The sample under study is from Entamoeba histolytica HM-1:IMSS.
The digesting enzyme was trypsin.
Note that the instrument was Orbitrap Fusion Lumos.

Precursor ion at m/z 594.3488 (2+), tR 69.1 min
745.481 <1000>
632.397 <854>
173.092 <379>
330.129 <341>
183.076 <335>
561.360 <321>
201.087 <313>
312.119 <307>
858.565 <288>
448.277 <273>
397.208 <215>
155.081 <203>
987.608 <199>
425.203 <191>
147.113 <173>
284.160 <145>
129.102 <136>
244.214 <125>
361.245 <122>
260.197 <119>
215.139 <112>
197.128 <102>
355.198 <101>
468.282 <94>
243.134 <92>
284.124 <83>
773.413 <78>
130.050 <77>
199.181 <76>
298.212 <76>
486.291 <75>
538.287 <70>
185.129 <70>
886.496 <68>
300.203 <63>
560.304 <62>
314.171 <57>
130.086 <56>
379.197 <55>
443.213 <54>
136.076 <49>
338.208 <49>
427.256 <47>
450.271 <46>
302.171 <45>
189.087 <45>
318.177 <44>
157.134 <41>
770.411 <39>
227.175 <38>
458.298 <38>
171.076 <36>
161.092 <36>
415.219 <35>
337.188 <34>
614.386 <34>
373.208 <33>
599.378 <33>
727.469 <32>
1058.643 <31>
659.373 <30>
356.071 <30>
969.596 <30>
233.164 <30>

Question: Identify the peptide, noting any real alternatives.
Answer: EAEILALSTLK (firm)

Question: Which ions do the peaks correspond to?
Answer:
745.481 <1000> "y(7)"
632.397 <854> "y(6)"
173.092 <379> "a(2)"
330.129 <341> "b(3)"
183.076 <335> "b(2)-H2O"
561.360 <321> "y(5)"
201.087 <313> "b(2)"
312.119 <307> "b(3)-H2O"
858.565 <288> "y(8)"
448.277 <273> "y(4)"
397.208 <215> "unassigned"
155.081 <203> "unassigned"
987.608 <199> "y(9)"
425.203 <191> "b(4)-H2O"
147.113 <173> "y(1)"
284.160 <145> "internal-LST-H2O"
129.102 <136> "y(1)-H2O"
244.214 <125> "unassigned"
361.245 <122> "y(3)"
260.197 <119> "y(2)"
215.139 <112> "internal-TL"
197.128 <102> "internal-TL-H2O"
355.198 <101> "unassigned"
468.282 <94> "unassigned"
243.134 <92> "internal-EI"
284.124 <83> "unassigned"
773.413 <78> "unassigned"
130.050 <77> "unassigned"
199.181 <76> "internal-IL-CO"
298.212 <76> "internal-ILA"
486.291 <75> "unassigned"
538.287 <70> "b(5)-H2O"
185.129 <70> "internal-LA"
886.496 <68> "unassigned"
300.203 <63> "unassigned"
560.304 <62> "unassigned"
314.171 <57> "internal-AEI"
130.086 <56> "y(1)-NH3"
379.197 <55> "unassigned"
443.213 <54> "b(4)"
136.076 <49> "unassigned"
338.208 <49> "unassigned"
427.256 <47> "internal-AEIL"
450.271 <46> "unassigned"
302.171 <45> "internal-LST"
189.087 <45> "internal-ST"
318.177 <44> "unassigned"
157.134 <41> "internal-LA-CO"
770.411 <39> "unassigned"
227.175 <38> "internal-IL"
458.298 <38> "unassigned"
171.076 <36> "internal-ST-H2O"
161.092 <36> "internal-ST-CO"
415.219 <35> "a(4)"
337.188 <34> "unassigned"
614.386 <34> "y(6)-H2O"
373.208 <33> "internal-ALST"
599.378 <33> "unassigned"
727.469 <32> "y(7)-H2O"
1058.643 <31> "y(10)"
659.373 <30> "unassigned"
356.071 <30> "unassigned"
969.596 <30> "y(9)-H2O"
233.164 <30> "unassigned"

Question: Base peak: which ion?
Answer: The ion observed at m/z 745.481 is y(7). It represents the last 7 residues (LALSTLK), charge 1+.